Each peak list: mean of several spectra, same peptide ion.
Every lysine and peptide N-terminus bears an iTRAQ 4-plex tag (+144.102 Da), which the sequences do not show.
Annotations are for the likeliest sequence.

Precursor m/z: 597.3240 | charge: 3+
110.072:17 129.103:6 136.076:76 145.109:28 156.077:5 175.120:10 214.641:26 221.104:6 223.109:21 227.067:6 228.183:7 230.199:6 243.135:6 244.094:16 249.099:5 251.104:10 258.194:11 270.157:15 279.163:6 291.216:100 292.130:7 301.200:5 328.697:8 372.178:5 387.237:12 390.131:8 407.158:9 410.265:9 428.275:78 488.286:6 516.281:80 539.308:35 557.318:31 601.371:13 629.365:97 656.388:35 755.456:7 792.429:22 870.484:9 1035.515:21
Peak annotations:
y1+: 291.216
b4+: 629.365
b3+: 516.281
y2+: 428.275
imm Y: 136.076
y4+: 656.388
y3-H2O+: 539.308
y3+: 557.318
cleaved tag: 145.109
y2++: 214.641
b5+: 792.429
b7+: 1035.515
imm H: 110.072
int. QD: 244.094
y3-H2O++: 270.157
a4+: 601.371
b2+: 387.237
b1+: 258.194
y6+: 870.484
int. YQD: 407.158
y2-H2O+: 410.265
y4++: 328.697
int. YQ: 292.130
y5+: 755.456
a3+: 488.286
a1+: 230.199
int. EL: 243.135
y3++: 279.163
int. EEL: 372.178
Top candidate: IEELYQDVVEHK (0.99)
Elemental formula: C75[13C]6H128N18[15N]2O25 | Intensity explained: 90% | Bond coverage: 11 of 11

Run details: Sample organism: Plasmodium falciparum. Fragmentation: HCD.